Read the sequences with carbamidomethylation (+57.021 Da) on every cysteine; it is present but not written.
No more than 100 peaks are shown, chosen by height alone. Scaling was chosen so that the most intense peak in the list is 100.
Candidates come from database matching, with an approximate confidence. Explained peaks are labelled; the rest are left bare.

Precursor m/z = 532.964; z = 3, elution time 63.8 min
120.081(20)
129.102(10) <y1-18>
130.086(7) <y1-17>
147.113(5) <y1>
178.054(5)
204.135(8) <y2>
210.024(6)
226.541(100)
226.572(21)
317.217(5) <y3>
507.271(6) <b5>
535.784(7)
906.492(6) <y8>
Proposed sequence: IAGHQLASEM(+15.99)LLLGK, fairly confident
Modified residues: oxidation on M10; Bond coverage: 5 of 14; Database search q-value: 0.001; Precursor neutral mass: 1595.870 Da; Residues whose order the peaks leave open: I1-Q5, L6-A7, S8-L12

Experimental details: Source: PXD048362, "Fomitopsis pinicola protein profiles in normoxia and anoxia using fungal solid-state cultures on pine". The material is from Fomitopsis pinicola. The protease used was trypsin. Instrument for these spectra: Orbitrap Exploris 480.